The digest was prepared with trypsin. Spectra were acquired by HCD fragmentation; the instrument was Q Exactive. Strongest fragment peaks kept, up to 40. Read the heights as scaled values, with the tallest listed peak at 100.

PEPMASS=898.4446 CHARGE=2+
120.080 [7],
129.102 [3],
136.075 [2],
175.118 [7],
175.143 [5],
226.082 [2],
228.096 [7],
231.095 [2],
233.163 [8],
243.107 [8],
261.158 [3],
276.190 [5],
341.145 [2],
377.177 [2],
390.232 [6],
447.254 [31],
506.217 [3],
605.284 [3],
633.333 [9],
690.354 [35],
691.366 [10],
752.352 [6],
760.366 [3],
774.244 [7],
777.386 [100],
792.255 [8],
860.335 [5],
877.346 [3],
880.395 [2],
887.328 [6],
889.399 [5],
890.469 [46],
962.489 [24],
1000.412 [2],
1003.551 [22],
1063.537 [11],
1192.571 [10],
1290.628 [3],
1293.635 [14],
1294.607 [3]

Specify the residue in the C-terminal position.
Arginine, R.

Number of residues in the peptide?
Residue count: 15.

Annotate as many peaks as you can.
y1 +R 175.118, y3 +SD 377.177, y4 +E 506.217, y5 +V 605.284, y6 +F 752.352, y8 +PI 962.489, y9 +T 1063.537, y10 +E 1192.571, y11 +T 1293.635, b2 +IF 261.158, a2 233.163, imm F 120.080

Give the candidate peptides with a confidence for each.
IFNQTETPIFVESDR [99%]

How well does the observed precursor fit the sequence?
The error is -2.3 ppm relative to the theoretical m/z of 898.4467.